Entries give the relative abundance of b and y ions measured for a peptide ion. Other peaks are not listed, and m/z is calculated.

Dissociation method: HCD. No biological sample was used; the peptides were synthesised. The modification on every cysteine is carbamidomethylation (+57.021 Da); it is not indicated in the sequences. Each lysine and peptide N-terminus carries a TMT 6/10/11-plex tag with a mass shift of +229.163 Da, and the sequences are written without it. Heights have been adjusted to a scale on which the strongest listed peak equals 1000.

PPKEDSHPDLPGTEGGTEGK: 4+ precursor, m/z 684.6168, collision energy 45
217.152 / 20 <y2^2>
327.223 / 30 <b1>
376.276 / 300 <y1>
391.270 / 40 <b3^2>
417.236 / 50 <b7^3>
433.297 / 840 <y2>
455.792 / 70 <b4^2>
487.929 / 550 <b9^3>
513.305 / 1000 <b5^2>
525.624 / 20 <b10^3>
556.821 / 550 <b6^2>
557.975 / 20 <b11^3>
562.340 / 360 <y3>
581.301 / 20 <y10^2>
625.351 / 540 <b7^2>
663.387 / 140 <y4>
673.877 / 20 <b8^2>
720.409 / 150 <y5>
731.391 / 570 <b9^2>
777.430 / 280 <y6>
781.534 / 20 <b3>
787.933 / 50 <b10^2>
906.473 / 90 <y7>
1007.521 / 30 <y8>
1008.526 / 20 <b15^2>
1025.603 / 130 <b5>
1064.542 / 140 <y9>
1112.635 / 50 <b6>
1161.595 / 40 <y10>
1249.694 / 50 <b7>

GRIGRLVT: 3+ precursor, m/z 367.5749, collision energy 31
120.066 / 1000 <y1>
222.150 / 833 <b2^2>
287.192 / 125 <b1>
307.203 / 167 <b4^2>
385.253 / 458 <b5^2>
441.795 / 292 <b6^2>
491.330 / 125 <b7^2>
545.341 / 583 <y5>
613.398 / 167 <b4>
658.425 / 458 <y6>

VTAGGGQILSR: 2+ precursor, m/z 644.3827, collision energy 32
175.119 / 390 <y1>
262.151 / 80 <y2>
329.239 / 780 <b1>
337.203 / 20 <y6^2>
375.235 / 70 <y3>
430.286 / 280 <b2>
488.319 / 40 <y4>
501.323 / 200 <b3>
558.345 / 110 <b4>
615.366 / 130 <b5>
616.378 / 40 <y5>
672.388 / 120 <b6>
673.399 / 50 <y6>
730.421 / 70 <y7>
787.442 / 290 <y8>
800.446 / 710 <b7>
858.479 / 320 <y9>
913.530 / 340 <b8>
959.527 / 1000 <y10>
1026.615 / 150 <b9>
1113.646 / 150 <b10>

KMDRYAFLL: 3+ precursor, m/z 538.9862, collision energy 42
132.102 / 500 <y1>
245.186 / 293 <y2>
294.218 / 172 <b1^2>
359.738 / 172 <b2^2>
417.251 / 1000 <b3^2>
495.302 / 362 <b4^2>
576.834 / 155 <b5^2>
587.428 / 52 <b1>
612.352 / 604 <b6^2>
685.886 / 396 <b7^2>
782.456 / 241 <y6>
833.496 / 121 <b3>
897.483 / 34 <y7>
1028.523 / 86 <y8>

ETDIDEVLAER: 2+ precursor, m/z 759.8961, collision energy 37
175.119 / 1000 <y1>
304.162 / 100 <y2>
359.213 / 400 <b1>
375.199 / 130 <y3>
460.260 / 110 <b2>
488.283 / 120 <y4>
575.287 / 830 <b3>
587.351 / 340 <y5>
688.371 / 220 <b4>
716.394 / 850 <y6>
803.398 / 770 <b5>
831.421 / 120 <y7>
932.441 / 900 <b6>
944.505 / 500 <y8>
1031.509 / 430 <b7>
1059.532 / 100 <y9>
1144.594 / 130 <b8>
1160.579 / 230 <y10>
1215.631 / 70 <b9>
1344.673 / 110 <b10>

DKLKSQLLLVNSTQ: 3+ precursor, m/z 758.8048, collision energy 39
147.076 / 697 <y1>
248.124 / 303 <y2>
335.156 / 22 <y3>
345.197 / 90 <b1>
449.199 / 11 <y4>
586.902 / 101 <b4^2>
630.418 / 79 <b5^2>
694.447 / 595 <b6^2>
702.455 / 22 <b2>
750.990 / 832 <b7^2>
807.531 / 1000 <b8^2>
815.539 / 22 <b3>
864.074 / 494 <b9^2>
913.608 / 124 <b10^2>
970.629 / 101 <b11^2>
1014.145 / 11 <b12^2>

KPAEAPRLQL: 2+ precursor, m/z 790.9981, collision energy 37
260.160 / 30 <y2>
373.245 / 20 <y3>
478.302 / 130 <b5^2>
526.829 / 30 <b6^2>
529.346 / 20 <y4>
587.428 / 1000 <b1>
604.879 / 270 <b7^2>
626.398 / 130 <y5>
661.421 / 110 <b8^2>
697.436 / 510 <y6>
725.451 / 140 <b9^2>
755.518 / 50 <b3>
826.478 / 50 <y7>
884.561 / 310 <b4>
897.515 / 40 <y8>
955.598 / 150 <b5>
994.568 / 990 <y9>